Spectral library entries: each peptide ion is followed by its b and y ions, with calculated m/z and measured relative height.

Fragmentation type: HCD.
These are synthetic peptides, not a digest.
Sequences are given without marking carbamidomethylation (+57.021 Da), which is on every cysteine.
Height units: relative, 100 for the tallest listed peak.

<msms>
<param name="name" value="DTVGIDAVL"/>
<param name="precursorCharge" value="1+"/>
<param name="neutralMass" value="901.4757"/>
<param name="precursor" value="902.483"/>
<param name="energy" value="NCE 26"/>
<peakList>
  <peak x="373.172" I="76" label="b4"/>
  <peak x="486.256" I="46" label="b5"/>
  <peak x="672.320" I="100" label="b7"/>
  <peak x="771.388" I="67" label="b8"/>
</peakList>
</msms>

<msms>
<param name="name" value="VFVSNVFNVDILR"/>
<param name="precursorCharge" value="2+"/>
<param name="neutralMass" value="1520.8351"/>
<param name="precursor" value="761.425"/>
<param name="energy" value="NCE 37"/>
<peakList>
  <peak x="175.119" I="28" label="y1"/>
  <peak x="247.144" I="83" label="b2"/>
  <peak x="288.203" I="11" label="y2"/>
  <peak x="346.213" I="6" label="b3"/>
  <peak x="401.287" I="42" label="y3"/>
  <peak x="516.314" I="15" label="y4"/>
  <peak x="615.382" I="10" label="y5"/>
  <peak x="729.425" I="31" label="y6"/>
  <peak x="876.494" I="100" label="y7"/>
  <peak x="975.562" I="30" label="y8"/>
  <peak x="1089.605" I="27" label="y9"/>
  <peak x="1176.637" I="84" label="y10"/>
  <peak x="1275.706" I="34" label="y11"/>
</peakList>
</msms>

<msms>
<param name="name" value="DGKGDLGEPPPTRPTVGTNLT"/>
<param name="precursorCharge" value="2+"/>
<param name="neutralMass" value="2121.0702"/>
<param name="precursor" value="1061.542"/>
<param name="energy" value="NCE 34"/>
<peakList>
  <peak x="173.056" I="1" label="b2"/>
  <peak x="233.150" I="2" label="y2"/>
  <peak x="301.151" I="14" label="b3"/>
  <peak x="347.193" I="1" label="y3"/>
  <peak x="358.172" I="24" label="b4"/>
  <peak x="473.199" I="44" label="b5"/>
  <peak x="586.283" I="26" label="b6"/>
  <peak x="604.330" I="1" label="y6"/>
  <peak x="627.346" I="5" label="y12++"/>
  <peak x="643.305" I="10" label="b7"/>
  <peak x="675.872" I="10" label="y13++"/>
  <peak x="772.347" I="62" label="b8"/>
  <peak x="802.430" I="4" label="y8"/>
  <peak x="809.415" I="2" label="b16++"/>
  <peak x="869.400" I="7" label="b9"/>
  <peak x="888.450" I="3" label="b18++"/>
  <peak x="945.471" I="5" label="b19++"/>
  <peak x="958.532" I="4" label="y9"/>
  <peak x="966.453" I="2" label="b10"/>
  <peak x="975.518" I="2" label="y19++"/>
  <peak x="1002.013" I="4" label="b20++"/>
  <peak x="1004.029" I="1" label="y20++"/>
  <peak x="1059.579" I="1" label="y10"/>
  <peak x="1156.632" I="11" label="y11"/>
  <peak x="1253.685" I="20" label="y12"/>
  <peak x="1320.654" I="2" label="b13"/>
  <peak x="1350.738" I="100" label="y13"/>
  <peak x="1479.780" I="2" label="y14"/>
  <peak x="1536.802" I="5" label="y15"/>
</peakList>
</msms>

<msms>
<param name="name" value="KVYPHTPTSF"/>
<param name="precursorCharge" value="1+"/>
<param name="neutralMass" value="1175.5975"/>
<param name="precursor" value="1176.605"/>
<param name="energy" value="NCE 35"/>
<peakList>
  <peak x="253.118" I="7" label="y2"/>
  <peak x="354.166" I="5" label="y3"/>
  <peak x="391.234" I="21" label="b3"/>
  <peak x="451.219" I="57" label="y4"/>
  <peak x="488.287" I="3" label="b4"/>
  <peak x="552.266" I="46" label="y5"/>
  <peak x="625.346" I="46" label="b5"/>
  <peak x="689.325" I="35" label="y6"/>
  <peak x="726.393" I="95" label="b6"/>
  <peak x="786.378" I="100" label="y7"/>
  <peak x="823.446" I="3" label="b7"/>
  <peak x="924.494" I="4" label="b8"/>
  <peak x="949.441" I="28" label="y8"/>
  <peak x="1011.526" I="10" label="b9"/>
  <peak x="1048.510" I="3" label="y9"/>
</peakList>
</msms>

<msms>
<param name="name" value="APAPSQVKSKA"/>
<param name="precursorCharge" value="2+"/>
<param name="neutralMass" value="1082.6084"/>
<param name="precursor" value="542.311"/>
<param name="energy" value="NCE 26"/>
<peakList>
  <peak x="169.097" I="44" label="b2"/>
  <peak x="218.150" I="4" label="y2"/>
  <peak x="240.134" I="51" label="b3"/>
  <peak x="305.182" I="10" label="y3"/>
  <peak x="337.187" I="3" label="b4"/>
  <peak x="422.748" I="48" label="y8++"/>
  <peak x="433.277" I="6" label="y4"/>
  <peak x="458.267" I="39" label="y9++"/>
  <peak x="497.788" I="54" label="b10++"/>
  <peak x="506.793" I="86" label="y10++"/>
  <peak x="532.345" I="5" label="y5"/>
  <peak x="552.278" I="2" label="b6"/>
  <peak x="651.346" I="7" label="b7"/>
  <peak x="660.404" I="2" label="y6"/>
  <peak x="747.436" I="9" label="y7"/>
  <peak x="779.441" I="8" label="b8"/>
  <peak x="844.489" I="100" label="y8"/>
  <peak x="866.473" I="4" label="b9"/>
  <peak x="915.526" I="46" label="y9"/>
  <peak x="1012.579" I="3" label="y10"/>
</peakList>
</msms>

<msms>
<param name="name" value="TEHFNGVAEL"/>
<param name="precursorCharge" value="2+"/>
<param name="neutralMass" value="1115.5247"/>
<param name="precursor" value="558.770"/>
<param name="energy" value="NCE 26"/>
<peakList>
  <peak x="132.102" I="50" label="y1"/>
  <peak x="231.098" I="2" label="b2"/>
  <peak x="261.145" I="18" label="y2"/>
  <peak x="332.182" I="13" label="y3"/>
  <peak x="368.156" I="8" label="b3"/>
  <peak x="393.182" I="8" label="b7++"/>
  <peak x="428.701" I="5" label="b8++"/>
  <peak x="493.222" I="10" label="b9++"/>
  <peak x="515.225" I="9" label="b4"/>
  <peak x="629.268" I="8" label="b5"/>
  <peak x="686.289" I="18" label="b6"/>
  <peak x="785.358" I="87" label="b7"/>
  <peak x="856.395" I="100" label="b8"/>
  <peak x="985.437" I="71" label="b9"/>
</peakList>
</msms>

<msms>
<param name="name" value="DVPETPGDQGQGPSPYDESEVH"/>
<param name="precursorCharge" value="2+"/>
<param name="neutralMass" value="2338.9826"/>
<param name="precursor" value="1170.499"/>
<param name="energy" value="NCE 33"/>
<peakList>
  <peak x="156.077" I="100" label="y1"/>
  <peak x="215.103" I="5" label="b2"/>
  <peak x="255.145" I="31" label="y2"/>
  <peak x="312.155" I="4" label="b3"/>
  <peak x="384.188" I="7" label="y3"/>
  <peak x="441.198" I="4" label="b4"/>
  <peak x="471.220" I="17" label="y4"/>
  <peak x="542.246" I="8" label="b5"/>
  <peak x="600.262" I="18" label="y5"/>
  <peak x="696.320" I="1" label="b7"/>
  <peak x="701.299" I="1" label="y13++"/>
  <peak x="715.289" I="15" label="y6"/>
  <peak x="765.329" I="3" label="y14++"/>
  <peak x="851.353" I="1" label="y16++"/>
  <peak x="878.353" I="3" label="y7"/>
  <peak x="899.879" I="42" label="y17++"/>
  <peak x="939.405" I="2" label="b9"/>
  <peak x="950.403" I="13" label="y18++"/>
  <peak x="975.405" I="28" label="y8"/>
  <peak x="1062.438" I="4" label="y9"/>
  <peak x="1063.451" I="13" label="y20++"/>
  <peak x="1124.485" I="1" label="b11"/>
  <peak x="1159.490" I="10" label="y10"/>
  <peak x="1181.507" I="1" label="b12"/>
  <peak x="1216.512" I="22" label="y11"/>
  <peak x="1401.592" I="4" label="y13"/>
</peakList>
</msms>

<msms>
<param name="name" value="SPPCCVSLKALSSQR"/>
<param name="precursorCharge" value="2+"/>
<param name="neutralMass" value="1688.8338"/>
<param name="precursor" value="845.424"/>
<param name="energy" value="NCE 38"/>
<peakList>
  <peak x="175.119" I="91" label="y1"/>
  <peak x="185.092" I="54" label="b2"/>
  <peak x="282.145" I="13" label="b3"/>
  <peak x="477.242" I="18" label="y4"/>
  <peak x="590.326" I="25" label="y5"/>
  <peak x="661.363" I="24" label="y6"/>
  <peak x="704.855" I="17" label="y12++"/>
  <peak x="753.382" I="47" label="y13++"/>
  <peak x="789.458" I="56" label="y7"/>
  <peak x="801.908" I="90" label="y14++"/>
  <peak x="902.542" I="15" label="y8"/>
  <peak x="989.574" I="100" label="y9"/>
  <peak x="1088.642" I="24" label="y10"/>
  <peak x="1248.673" I="23" label="y11"/>
  <peak x="1408.703" I="19" label="y12"/>
  <peak x="1505.756" I="92" label="y13"/>
</peakList>
</msms>

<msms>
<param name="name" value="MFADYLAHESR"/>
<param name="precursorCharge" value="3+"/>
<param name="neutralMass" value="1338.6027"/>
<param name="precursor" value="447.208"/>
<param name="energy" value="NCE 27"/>
<peakList>
  <peak x="175.119" I="4" label="y1"/>
  <peak x="262.151" I="16" label="y2"/>
  <peak x="264.630" I="8" label="y4++"/>
  <peak x="279.116" I="10" label="b2"/>
  <peak x="300.148" I="6" label="y5++"/>
  <peak x="356.690" I="10" label="y6++"/>
  <peak x="391.194" I="13" label="y3"/>
  <peak x="438.222" I="33" label="y7++"/>
  <peak x="465.180" I="1" label="b4"/>
  <peak x="495.736" I="29" label="y8++"/>
  <peak x="528.253" I="37" label="y4"/>
  <peak x="531.254" I="100" label="y9++"/>
  <peak x="599.290" I="64" label="y5"/>
  <peak x="604.788" I="64" label="y10++"/>
  <peak x="628.244" I="1" label="b5"/>
  <peak x="712.374" I="24" label="y6"/>
  <peak x="741.328" I="1" label="b6"/>
  <peak x="875.437" I="9" label="y7"/>
  <peak x="990.464" I="11" label="y8"/>
  <peak x="1061.501" I="2" label="y9"/>
</peakList>
</msms>

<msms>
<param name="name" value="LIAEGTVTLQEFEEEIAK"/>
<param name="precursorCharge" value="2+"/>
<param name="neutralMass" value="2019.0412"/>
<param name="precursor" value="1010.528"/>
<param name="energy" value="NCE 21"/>
<peakList>
  <peak x="218.150" I="17" label="y2"/>
  <peak x="227.175" I="21" label="b2"/>
  <peak x="427.255" I="15" label="b4"/>
  <peak x="460.277" I="10" label="y4"/>
  <peak x="585.324" I="19" label="b6"/>
  <peak x="589.319" I="13" label="y5"/>
  <peak x="684.393" I="29" label="b7"/>
  <peak x="718.362" I="10" label="y6"/>
  <peak x="718.369" I="10" label="y12++"/>
  <peak x="861.925" I="16" label="y15++"/>
  <peak x="865.430" I="18" label="y7"/>
  <peak x="897.444" I="50" label="y16++"/>
  <peak x="994.473" I="23" label="y8"/>
  <peak x="1122.531" I="44" label="y9"/>
  <peak x="1235.615" I="23" label="y10"/>
  <peak x="1336.663" I="100" label="y11"/>
  <peak x="1435.731" I="20" label="y12"/>
  <peak x="1593.801" I="17" label="y14"/>
</peakList>
</msms>